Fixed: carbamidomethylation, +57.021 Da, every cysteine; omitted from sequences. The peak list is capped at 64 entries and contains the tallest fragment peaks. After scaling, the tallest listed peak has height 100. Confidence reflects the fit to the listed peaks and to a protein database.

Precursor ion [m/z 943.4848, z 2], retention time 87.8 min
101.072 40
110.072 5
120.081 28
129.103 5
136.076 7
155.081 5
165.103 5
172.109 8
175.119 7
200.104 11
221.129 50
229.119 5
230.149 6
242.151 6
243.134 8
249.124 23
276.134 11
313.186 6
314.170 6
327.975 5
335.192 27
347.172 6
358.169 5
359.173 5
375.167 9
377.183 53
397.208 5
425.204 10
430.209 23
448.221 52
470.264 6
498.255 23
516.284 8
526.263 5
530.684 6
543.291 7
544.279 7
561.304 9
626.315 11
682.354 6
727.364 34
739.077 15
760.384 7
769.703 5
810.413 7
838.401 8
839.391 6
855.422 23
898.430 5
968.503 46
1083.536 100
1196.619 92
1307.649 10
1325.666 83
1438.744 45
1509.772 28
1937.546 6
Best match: TFQALEIDLQTQYSTK (near certain)
Explained intensity: 88%; Bonds covered: 12 of 15; Protein: Keratin, type I cytoskeletal 23 (KRT23, Q9C075); Measured neutral mass: 1884.955 Da; Order not shown by the fragments: T1-F2, S14-K16
Peak identities: y9 at 1083.536 | y10 at 1196.619 | y11 at 1325.666 | b3 at 377.183 | b4 at 448.221 | a2 at 221.129 | y8 at 968.503 | y12 at 1438.744 | Q immonium at 101.072 | y6 at 727.364 | y13 at 1509.772 | F immonium at 120.081 | y3 at 335.192 | b2 at 249.124 | y7 at 855.422 | b4-H2O at 430.209 | y4 at 498.255 | internal QA at 200.104 | internal FQ at 276.134 | y5 at 626.315 | y11-H2O at 1307.649 | b5 at 561.304 | internal LE at 243.134 | y7-NH3 at 838.401 | internal QA-CO at 172.109 | Y immonium at 136.076 | y14-H2O 2+ at 810.413 | b5-H2O at 543.291 | b5-NH3 at 544.279 | internal FQA at 347.172 | y2-H2O at 230.149 | internal LQ at 242.151 | internal ALE at 314.170 | internal QAL at 313.186 | internal IDLQ at 470.264 | b3-H2O at 359.173 | y1-H2O at 129.103 | internal ID at 229.119

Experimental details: Organism: Homo sapiens. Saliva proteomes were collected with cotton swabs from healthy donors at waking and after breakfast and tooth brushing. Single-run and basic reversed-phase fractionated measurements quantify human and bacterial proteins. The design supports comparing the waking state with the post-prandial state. Sample conditions: material: saliva; clinical group: healthy. Protein cleavage by trypsin. Note that fragmentation was by HCD.